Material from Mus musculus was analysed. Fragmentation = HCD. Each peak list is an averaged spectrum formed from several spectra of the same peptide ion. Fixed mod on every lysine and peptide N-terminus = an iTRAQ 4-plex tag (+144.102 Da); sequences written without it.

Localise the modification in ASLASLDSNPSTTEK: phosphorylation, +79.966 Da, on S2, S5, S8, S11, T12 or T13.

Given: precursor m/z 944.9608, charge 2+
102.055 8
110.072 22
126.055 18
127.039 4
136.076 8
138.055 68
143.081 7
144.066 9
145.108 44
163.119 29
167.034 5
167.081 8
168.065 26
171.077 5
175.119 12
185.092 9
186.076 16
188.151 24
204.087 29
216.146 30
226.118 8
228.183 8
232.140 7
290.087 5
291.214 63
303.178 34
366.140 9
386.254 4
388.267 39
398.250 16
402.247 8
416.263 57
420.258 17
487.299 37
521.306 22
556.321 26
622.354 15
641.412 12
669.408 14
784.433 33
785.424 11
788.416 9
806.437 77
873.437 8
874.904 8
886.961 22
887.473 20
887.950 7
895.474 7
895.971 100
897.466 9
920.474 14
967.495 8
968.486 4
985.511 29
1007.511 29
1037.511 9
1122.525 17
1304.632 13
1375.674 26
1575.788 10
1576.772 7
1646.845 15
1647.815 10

S5 fits b2 at 303.178, b3 at 416.263 and b4 at 487.299; the alternative, S2, fails to. There is a fit between y8 at 1007.511 and y9 at 1122.525 and S5, and none between y8 at 1007.511 and y9 at 1122.525 and S8. There is a fit between y6 at 806.437, y8 at 1007.511 and y9 at 1122.525 and S5, and none between y6 at 806.437, y8 at 1007.511 and y9 at 1122.525 and S11. The modification lies on S5, hence ASLAS(ph)LDSNPSTTEK.

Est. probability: 99%
Matched peaks:
m/z 291.214: y1
m/z 420.258: y2
m/z 521.306: y3
m/z 622.354: y4
m/z 806.437: y6
m/z 920.474: y7
m/z 1007.511: y8
m/z 1122.525: y9
m/z 216.146: b1
m/z 303.178: b2
m/z 416.263: b3
m/z 487.299: b4
m/z 402.247: y2-H2O
m/z 1304.632: y11-H3PO4
m/z 1375.674: y12-H3PO4
m/z 1575.788: y14-H3PO4
m/z 398.250: b3-H2O
m/z 556.321: b5-H3PO4
m/z 669.408: b6-H3PO4
m/z 784.433: b7-H3PO4
m/z 985.511: b9-H3PO4
m/z 188.151: a1
m/z 388.267: a3
m/z 895.971: parent-H3PO4++
m/z 167.081: PS-H2O internal
m/z 185.092: PS internal
m/z 102.055: imm E
m/z 145.108: cleaved tag
m/z 785.424: b7-H3PO4 isotope
m/z 1576.772: y14-H3PO4 isotope